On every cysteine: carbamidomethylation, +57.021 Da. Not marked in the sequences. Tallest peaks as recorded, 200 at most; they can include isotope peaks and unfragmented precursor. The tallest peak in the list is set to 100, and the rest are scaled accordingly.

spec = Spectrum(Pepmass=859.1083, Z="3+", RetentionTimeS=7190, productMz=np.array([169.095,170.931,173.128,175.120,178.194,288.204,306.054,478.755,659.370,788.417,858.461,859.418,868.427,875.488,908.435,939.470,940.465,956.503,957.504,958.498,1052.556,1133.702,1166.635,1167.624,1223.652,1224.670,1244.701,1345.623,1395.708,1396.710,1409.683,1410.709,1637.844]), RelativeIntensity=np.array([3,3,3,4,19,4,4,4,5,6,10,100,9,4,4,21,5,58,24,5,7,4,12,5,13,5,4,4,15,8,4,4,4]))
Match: AATHGLM[Oxidation]LGALQGDGPLPAELEELR
Est. probability: 90%
Chemical formula: C111H183N31O37S | Theoretical neutral mass: 2574.3112 Da | Share of listed intensity explained: 54% | Backbone bonds with an ion: 11 of 24 | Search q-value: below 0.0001 | From protein: RUS family member 1 (RUSF1, Q96GQ5) | Protein's organism: Homo sapiens
Explained peaks: 175.120: y(1), 288.204: y(2), 659.370: y(5), 788.417: y(6), 956.503: y(8), 478.755: y(8)++, 1166.635: y(10), 1223.652: y(11), 1395.708: y(13), 868.427: b(9), 939.470: b(10), 1052.556: b(11), 1409.683: b(15), 169.095: PA internal, 940.465: b(10) M+1, 957.504: y(8) M+1, 958.498: y(8) M+2, 1396.710: y(13) M+1

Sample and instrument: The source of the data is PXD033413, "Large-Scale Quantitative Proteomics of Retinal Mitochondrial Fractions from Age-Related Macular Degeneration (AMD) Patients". The sample originates from Homo sapiens. Recorded for this sample: material: retinal pigment epithelium, organelle-enriched fraction; clinical group: early AMD (Minnesota Grading System stage 2). The protease here was trypsin. Instrument = Orbitrap Fusion Lumos.